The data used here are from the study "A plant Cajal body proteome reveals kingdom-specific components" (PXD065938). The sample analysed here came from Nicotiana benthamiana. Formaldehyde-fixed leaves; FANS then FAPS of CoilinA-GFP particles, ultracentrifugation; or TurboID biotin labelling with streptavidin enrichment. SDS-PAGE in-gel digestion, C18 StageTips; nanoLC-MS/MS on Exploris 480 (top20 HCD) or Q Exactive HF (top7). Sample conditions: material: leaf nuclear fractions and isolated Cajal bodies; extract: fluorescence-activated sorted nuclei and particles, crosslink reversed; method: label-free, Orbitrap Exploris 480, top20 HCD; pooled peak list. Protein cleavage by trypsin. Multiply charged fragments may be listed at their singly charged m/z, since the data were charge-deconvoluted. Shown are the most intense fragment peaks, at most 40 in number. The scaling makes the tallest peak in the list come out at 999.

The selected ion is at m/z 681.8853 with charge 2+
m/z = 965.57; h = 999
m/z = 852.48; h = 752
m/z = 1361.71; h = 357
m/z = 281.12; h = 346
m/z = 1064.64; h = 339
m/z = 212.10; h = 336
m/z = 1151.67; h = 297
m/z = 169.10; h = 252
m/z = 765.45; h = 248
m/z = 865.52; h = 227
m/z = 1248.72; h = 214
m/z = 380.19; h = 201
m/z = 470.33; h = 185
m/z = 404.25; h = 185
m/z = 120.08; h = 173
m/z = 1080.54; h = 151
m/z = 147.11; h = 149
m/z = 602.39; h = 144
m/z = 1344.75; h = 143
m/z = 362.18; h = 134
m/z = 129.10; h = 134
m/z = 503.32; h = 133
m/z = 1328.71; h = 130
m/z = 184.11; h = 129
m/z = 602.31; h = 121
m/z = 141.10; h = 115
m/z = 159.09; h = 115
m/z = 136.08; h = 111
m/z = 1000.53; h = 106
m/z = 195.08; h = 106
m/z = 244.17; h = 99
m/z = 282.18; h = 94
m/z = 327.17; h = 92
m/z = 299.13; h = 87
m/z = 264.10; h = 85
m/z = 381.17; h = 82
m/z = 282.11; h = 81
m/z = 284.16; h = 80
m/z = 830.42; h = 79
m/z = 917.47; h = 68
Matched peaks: y_1+ +K 147.11 | y_4+ +SAV 404.25 | y_5+ +V 503.32 | y_6+ +V 602.39 | y_7+ +Y 765.45 | y_8+ +S 852.48 | y_9+ +L 965.57 | y_10+ +V 1064.64 | y_11+ +S 1151.67 | y_12+ +P 1248.72 | b_2+ +NP 212.10 | b_3+ +S 299.13 | y_1-H2O+ 129.10 | b_2-NH3+ 195.08 | b_3-H2O+ 281.12 | b_3-NH3+ 282.11 | b_4-H2O+ 380.19 | b_4-NH3+ 381.17 | a_2+ 184.11 | PSV internal 284.16 | imm. Y 136.08
Call: NPSVLSYVVSAVK
Certainty: 0.99
Modifications: none
Chemical formula: C62H103N15O19
Precursor mass error: +0.4 ppm
Explained intensity: 65%
Cleavages seen: 10 of 12
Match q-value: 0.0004
Observed mass: 1361.756 Da